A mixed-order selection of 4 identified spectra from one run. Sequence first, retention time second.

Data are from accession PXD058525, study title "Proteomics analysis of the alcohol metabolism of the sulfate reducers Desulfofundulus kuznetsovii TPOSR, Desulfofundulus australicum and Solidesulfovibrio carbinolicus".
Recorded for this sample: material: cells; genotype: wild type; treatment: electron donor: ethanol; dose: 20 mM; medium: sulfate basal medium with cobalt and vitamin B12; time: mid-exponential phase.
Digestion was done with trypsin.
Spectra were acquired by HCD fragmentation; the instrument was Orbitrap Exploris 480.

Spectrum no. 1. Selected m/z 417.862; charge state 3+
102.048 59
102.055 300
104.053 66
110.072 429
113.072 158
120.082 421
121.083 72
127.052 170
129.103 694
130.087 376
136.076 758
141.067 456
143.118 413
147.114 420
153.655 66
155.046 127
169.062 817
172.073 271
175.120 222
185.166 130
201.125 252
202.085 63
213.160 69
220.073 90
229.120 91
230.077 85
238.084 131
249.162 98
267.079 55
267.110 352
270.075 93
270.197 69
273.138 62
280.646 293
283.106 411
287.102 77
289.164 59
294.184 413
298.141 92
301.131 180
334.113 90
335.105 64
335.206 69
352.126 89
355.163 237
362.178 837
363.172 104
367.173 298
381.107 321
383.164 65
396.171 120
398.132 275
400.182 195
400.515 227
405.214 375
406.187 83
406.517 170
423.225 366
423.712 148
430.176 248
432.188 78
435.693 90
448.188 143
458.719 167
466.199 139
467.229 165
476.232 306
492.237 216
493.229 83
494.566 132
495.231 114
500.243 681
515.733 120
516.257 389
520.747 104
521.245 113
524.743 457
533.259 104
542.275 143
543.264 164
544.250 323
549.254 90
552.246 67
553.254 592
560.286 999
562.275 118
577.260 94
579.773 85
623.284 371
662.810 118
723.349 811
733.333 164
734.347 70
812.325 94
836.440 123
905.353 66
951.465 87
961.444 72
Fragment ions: 147.11: y1, 294.18: y2, 423.23: y3, 560.29: y4, 280.65: y4^2, 723.35: y5, 362.18: y5^2, 836.44: y6, 951.47: y7, 476.23: y7^2, 533.26: y8^2, 129.10: y1-H2O, 130.09: y1-NH3, 405.21: y3-H2O, 542.28: y4-H2O, 543.26: y4-NH3, 467.23: y7-H2O^2, 524.74: y8-NH3^2, 553.25: y9-NH3^2, 169.06: b2-H2O, 283.11: b3-H2O, 398.13: b4-H2O, 812.33: b7-NH3, 102.06: a1, 172.07: internal GN, 201.13: internal DL-CO, 202.09: internal ND-CO, 229.12: internal DL, 230.08: internal ND, 267.11: internal HE, 273.14: internal YH-CO, 287.10: internal GND, 301.13: internal YH, 400.18: internal GNDL, 430.18: internal YHE, 110.07: imm H, 120.08: imm F, 136.08: imm Y, 121.08: imm F isotope
Best candidate: EGNDLYHEFK - 99%
RT (min): 18.7

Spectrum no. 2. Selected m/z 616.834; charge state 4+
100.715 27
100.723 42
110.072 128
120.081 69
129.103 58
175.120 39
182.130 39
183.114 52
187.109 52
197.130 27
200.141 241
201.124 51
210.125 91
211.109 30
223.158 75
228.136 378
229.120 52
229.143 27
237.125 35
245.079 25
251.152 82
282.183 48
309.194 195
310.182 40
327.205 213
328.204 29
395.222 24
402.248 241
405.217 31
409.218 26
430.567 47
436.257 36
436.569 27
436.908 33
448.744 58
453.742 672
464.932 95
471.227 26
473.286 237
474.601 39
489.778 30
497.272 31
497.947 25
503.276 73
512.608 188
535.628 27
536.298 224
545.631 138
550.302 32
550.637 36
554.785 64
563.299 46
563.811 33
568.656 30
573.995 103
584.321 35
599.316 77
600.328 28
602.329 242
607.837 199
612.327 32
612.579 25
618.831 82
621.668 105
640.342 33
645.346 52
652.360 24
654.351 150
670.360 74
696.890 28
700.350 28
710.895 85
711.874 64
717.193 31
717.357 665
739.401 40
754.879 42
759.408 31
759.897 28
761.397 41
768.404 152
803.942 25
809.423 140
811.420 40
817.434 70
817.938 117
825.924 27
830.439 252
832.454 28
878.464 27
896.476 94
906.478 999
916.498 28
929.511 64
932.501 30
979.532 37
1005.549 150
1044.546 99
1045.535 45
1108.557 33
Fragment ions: 175.12: y1, 402.25: y4, 473.29: y5, 602.33: y6, 717.36: y7, 830.44: y8, 929.51: y9, 1044.55: y10, 251.15: b2, 896.48: b7, 448.74: b7^2, 497.27: b8^2, 1108.56: b9, 554.79: b9^2, 618.83: b10^2, 654.35: b11^2, 436.57: b11^3, 710.90: b12^2, 768.40: b13^2, 512.61: b13^3, 817.94: b14^2, 545.63: b14^3, 621.67: b16^3, 328.20: y3-NH3, 584.32: y6-H2O, 832.45: y16-H2O^2, 906.48: y17-NH3^2, 878.46: b7-H2O, 645.35: b11-H2O^2, 759.41: b13-H2O^2, 759.90: b13-NH3^2, 809.42: b14-NH3^2, 223.16: a2, 612.33: precursor-H2O^4, 612.58: precursor-NH3^4, 200.14: internal KA, 201.12: internal ID-CO, 228.14: internal IN, 229.12: internal ID, 245.08: internal DE, 110.07: imm H, 120.08: imm F
Best candidate: HINDRFLPDKAIDVIDEAGAVR - 99%
RT (min): 30.4

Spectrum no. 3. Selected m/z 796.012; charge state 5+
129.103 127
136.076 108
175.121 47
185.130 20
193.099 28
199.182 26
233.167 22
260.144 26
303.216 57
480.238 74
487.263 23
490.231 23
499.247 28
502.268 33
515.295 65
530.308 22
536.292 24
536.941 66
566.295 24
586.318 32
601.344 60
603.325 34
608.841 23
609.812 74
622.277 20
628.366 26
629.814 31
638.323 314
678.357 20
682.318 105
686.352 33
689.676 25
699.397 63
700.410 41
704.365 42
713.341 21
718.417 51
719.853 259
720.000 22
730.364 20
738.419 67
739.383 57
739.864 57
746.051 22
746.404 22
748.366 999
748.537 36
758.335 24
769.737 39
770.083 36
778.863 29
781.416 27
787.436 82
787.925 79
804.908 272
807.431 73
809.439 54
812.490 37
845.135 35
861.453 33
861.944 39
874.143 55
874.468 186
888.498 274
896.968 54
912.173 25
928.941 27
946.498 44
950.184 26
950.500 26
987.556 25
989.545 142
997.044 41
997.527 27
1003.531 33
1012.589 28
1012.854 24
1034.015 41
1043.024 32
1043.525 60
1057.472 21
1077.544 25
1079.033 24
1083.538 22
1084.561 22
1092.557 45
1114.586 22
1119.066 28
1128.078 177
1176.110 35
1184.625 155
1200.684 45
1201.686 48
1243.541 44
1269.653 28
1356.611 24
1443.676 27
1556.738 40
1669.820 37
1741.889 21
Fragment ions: 175.12: y1, 530.31: y4, 601.34: y5, 809.44: y7, 946.50: y8, 1003.53: y9, 502.27: y9^2, 566.30: y10^2, 609.81: y11^2, 638.32: y12^2, 719.85: y13^2, 480.24: y13^3, 748.37: y14^2, 499.25: y14^3, 804.91: y15^2, 536.94: y15^3, 861.45: y16^2, 896.97: y17^2, 997.04: y19^2, 746.05: y21^3, 769.74: y22^3, 807.43: y23^3, 845.14: y24^3, 874.14: y25^3, 950.18: y27^3, 260.14: b2, 536.29: b4, 1057.47: b8, 1243.54: b10, 622.28: b10^2, 1356.61: b11, 1443.68: b12, 1556.74: b13, 778.86: b13^2, 1669.82: b14, 1043.02: b18^2, 1092.56: b19^2, 1128.08: b20^2, 1184.63: b21^2, 1269.65: b23^2, 629.81: y12-NH3^2, 739.86: y14-NH3^2, 861.94: b15-H2O^2, 1034.02: b18-H2O^2, 1083.54: b19-H2O^2, 1119.07: b20-H2O^2, 1176.11: b21-NH3^2, 185.13: internal LA, 136.08: imm Y, 1043.53: b18^2 isotope
Best candidate: MKIYYDQDADLSLLADKTVAIIGYGSQGHAHAQNLR - 98%
RT (min): 36.9

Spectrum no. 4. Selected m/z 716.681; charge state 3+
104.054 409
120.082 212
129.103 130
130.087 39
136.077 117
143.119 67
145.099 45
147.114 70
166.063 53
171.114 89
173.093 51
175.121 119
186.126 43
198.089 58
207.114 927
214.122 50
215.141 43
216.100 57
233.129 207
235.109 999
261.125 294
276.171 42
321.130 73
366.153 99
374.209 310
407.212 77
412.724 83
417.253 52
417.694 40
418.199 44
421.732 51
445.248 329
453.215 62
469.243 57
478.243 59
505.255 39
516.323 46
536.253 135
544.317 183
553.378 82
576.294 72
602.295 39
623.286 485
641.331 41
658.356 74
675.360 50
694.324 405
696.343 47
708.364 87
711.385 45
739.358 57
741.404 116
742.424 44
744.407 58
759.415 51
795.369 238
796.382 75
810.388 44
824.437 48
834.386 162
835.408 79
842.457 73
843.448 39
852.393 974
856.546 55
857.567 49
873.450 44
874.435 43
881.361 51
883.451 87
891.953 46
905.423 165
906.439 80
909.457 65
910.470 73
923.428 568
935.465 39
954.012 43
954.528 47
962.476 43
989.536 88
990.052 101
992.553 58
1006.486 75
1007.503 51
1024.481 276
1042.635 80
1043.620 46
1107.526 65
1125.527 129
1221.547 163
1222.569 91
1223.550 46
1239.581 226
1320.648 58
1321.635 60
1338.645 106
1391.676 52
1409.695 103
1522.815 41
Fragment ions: 175.12: y1, 276.17: y2, 407.21: y3, 536.25: y4, 623.29: y5, 694.32: y6, 795.37: y7, 852.39: y8, 923.43: y9, 1024.48: y10, 1125.53: y11, 1239.58: y12, 1338.65: y13, 1409.70: y14, 891.95: y17^2, 235.11: b2, 366.15: b3, 739.36: b6, 810.39: b7, 909.46: b8, 834.39: y8-H2O, 417.69: y8-H2O^2, 905.42: y9-H2O, 453.22: y9-H2O^2, 1221.55: y12-H2O, 1222.57: y12-NH3, 1320.65: y13-H2O, 1321.64: y13-NH3, 1391.68: y14-H2O, 696.34: y14-H2O^2, 1006.49: b9-NH3, 1107.53: b10-NH3, 207.11: a2, 143.12: internal AV-CO, 145.10: internal TA-CO, 171.11: internal AV, 173.09: internal TA, 186.13: internal VN-CO, 198.09: internal NT-H2O, 214.12: internal VN, 216.10: internal NT, 233.13: internal PY-CO, 261.13: internal PY, 374.21: internal PYL, 445.25: internal PYLA, 505.26: internal MPYL, 544.32: internal PYLAV, 104.05: imm M, 120.08: imm F, 136.08: imm Y
Best candidate: SFMPYLAVNTTAGTASEMTR - 99%
RT (min): 34.0